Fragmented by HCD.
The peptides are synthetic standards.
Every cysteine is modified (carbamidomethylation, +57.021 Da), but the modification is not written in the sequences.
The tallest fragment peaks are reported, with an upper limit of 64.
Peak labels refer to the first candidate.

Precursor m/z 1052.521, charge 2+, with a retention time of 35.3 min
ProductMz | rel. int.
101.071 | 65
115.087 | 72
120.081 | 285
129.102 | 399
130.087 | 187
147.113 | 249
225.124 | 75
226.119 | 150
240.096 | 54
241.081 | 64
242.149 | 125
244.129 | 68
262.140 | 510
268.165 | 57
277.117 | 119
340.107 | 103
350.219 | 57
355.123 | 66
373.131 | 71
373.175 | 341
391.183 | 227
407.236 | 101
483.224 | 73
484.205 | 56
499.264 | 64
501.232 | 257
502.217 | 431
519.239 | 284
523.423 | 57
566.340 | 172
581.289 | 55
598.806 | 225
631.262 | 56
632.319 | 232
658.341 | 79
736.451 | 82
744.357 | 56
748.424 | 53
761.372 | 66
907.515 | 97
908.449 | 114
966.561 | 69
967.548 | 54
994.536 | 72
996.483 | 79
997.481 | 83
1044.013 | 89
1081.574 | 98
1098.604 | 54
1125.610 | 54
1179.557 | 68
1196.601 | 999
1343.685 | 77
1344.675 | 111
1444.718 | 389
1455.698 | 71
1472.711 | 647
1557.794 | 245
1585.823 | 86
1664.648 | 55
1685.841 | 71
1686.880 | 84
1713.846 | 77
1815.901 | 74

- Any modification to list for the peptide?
  No, none to report.

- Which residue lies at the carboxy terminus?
  Lysine [K].

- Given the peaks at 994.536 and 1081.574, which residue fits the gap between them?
  It works out to 87.038, which fits serine (S) (residue mass 87.032).

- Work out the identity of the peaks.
  101.071  immonium Q
115.087  a2
120.081  immonium F
129.102  y1-H2O
130.087  y1-NH3
147.113  y1
226.119  int. AGP
242.149  int. IQ
244.129  y2-H2O
262.140  y2
268.165  int. GPL
277.117  int. FE
373.175  y3-H2O
391.183  y3
501.232  y4-H2O
502.217  y4-NH3
519.239  y4
566.340  b6
598.806  b13^2
632.319  y5
736.451  b8
761.372  y6
907.515  b10
908.449  y7
994.536  b11
1044.013  p-NH3^2
1081.574  b12
1179.557  b13-NH3
1196.601  b13
1343.685  b14
1444.718  a15
1455.698  b15-NH3
1472.711  b15
1557.794  a16
1585.823  b16
1713.846  b17

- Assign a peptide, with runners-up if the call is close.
  1) AAGPLRLGGNSSDFEIQEDK - almost certain, 99%

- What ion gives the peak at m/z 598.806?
  Identity of m/z 598.806: b13^2 - the first 13 residues (AAGPLRLGGNSSD), charge 2+.

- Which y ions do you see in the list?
  y1, y2, y3, y4, y5, y6 and y7.

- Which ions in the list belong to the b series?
  b6, b8, b10, b11, b12, b13, b14, b15, b16 and b17.